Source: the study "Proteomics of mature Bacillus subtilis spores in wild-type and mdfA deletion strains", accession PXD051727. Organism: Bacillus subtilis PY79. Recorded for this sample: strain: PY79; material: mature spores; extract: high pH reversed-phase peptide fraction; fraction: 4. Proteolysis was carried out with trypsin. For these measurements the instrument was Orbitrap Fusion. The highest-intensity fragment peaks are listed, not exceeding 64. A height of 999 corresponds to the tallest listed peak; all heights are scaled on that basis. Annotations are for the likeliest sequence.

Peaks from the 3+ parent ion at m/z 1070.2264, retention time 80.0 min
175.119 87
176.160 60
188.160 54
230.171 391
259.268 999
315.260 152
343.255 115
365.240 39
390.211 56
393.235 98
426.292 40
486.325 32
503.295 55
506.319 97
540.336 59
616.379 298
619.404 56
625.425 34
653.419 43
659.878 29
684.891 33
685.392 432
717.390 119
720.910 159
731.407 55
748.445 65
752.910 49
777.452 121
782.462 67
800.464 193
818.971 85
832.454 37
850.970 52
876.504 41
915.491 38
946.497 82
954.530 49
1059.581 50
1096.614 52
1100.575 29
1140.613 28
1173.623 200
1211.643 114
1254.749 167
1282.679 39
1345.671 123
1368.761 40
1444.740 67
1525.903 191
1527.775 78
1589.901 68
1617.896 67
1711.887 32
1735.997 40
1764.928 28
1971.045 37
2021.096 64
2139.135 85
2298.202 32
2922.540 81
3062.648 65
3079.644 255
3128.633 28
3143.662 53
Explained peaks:
* 175.119 = y1+ +R
* 390.211 = y4+ +GAS
* 503.295 = y5+ +L
* 616.379 = y6+ +I
* 731.407 = y7+ +D
* 832.454 = y8+ +T
* 946.497 = y9+ +N
* 1059.581 = y10+ +L
* 1173.623 = y11+ +N
* 1345.671 = y13+ +GD
* 1444.740 = y14+ +V
* 343.255 = b1+ +(+229.16)-L
* 659.878 = b7++
* 717.390 = b8++ +D
* 752.910 = b9++ +A
* 1617.896 = b10+ +I
* 1764.928 = b11+ +M(+15.99)
* 1527.775 = y15-CH4SO+
* 426.292 = b2-CH4SO+
* 540.336 = b3-CH4SO+
* 653.419 = b4-CH4SO+
* 782.462 = b5-CH4SO+
* 1254.749 = b7-CH4SO+
* 315.260 = a1+
* 1589.901 = a10+
* 230.171 = cleaved tag
Best candidate: (+229.16)-LM(+15.99)NIEK(+229.16)DDAIM(+15.99)VGDNLNTDILGASR
Conf.: almost certain
Other candidates: none
Modified residues: a TMT 6/10/11-plex tag on the N-terminus, oxidation on M2, a TMT 6/10/11-plex tag on K6 and oxidation on M11 | Molecular formula: C129[13C]8H232N34[15N]2O47S2 | Error: +1.6 ppm | Intensity explained: 39% | Bonds covered: 16 of 24 | Source protein: Phosphoserine phosphatase (serB, P94512) | Residues: 199-223 | Species: Bacillus subtilis | Observed mass: 3207.657 Da | Order not fixed by the main ion series: M2-D7, G13-D14, G22-S24
Looks chimeric with: (+229.16)-YLIEQYGGADGELAAALR/2 at m/z 1070.07, with b2+ 506.319, b3+ 619.404, b4+ 748.445, y8+ 800.464, b5+ 876.504, y9+ 915.491, y12+ 1100.575